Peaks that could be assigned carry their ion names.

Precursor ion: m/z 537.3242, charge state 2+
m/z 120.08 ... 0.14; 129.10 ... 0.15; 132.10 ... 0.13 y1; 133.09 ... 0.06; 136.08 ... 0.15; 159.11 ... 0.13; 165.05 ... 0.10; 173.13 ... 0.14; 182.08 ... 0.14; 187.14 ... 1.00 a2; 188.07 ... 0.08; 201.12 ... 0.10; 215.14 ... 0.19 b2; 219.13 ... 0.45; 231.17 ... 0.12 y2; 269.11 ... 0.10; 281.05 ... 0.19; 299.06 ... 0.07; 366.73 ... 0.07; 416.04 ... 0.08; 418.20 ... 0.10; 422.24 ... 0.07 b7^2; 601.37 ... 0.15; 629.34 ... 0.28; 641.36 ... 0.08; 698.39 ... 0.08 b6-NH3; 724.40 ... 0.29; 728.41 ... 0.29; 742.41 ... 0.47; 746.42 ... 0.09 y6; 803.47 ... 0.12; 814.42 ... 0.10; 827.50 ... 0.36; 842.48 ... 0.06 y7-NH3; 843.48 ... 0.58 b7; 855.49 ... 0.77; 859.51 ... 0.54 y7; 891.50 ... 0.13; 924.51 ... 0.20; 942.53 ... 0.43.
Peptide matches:
1) TILKQMQVL | very strong
Chemical formula: C48H88N12O13S
Share of listed intensity explained: 32%
Cleavages seen: 4 of 8
Source protein: T-complex protein 1 subunit delta (CCT4, P50991)
Order not fixed by the main ion series: T1-I2, K4-Q7

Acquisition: Biological source: Homo sapiens. Data were acquired on peptides that had not been treated with a protease. The instrument used was Orbitrap Ascend.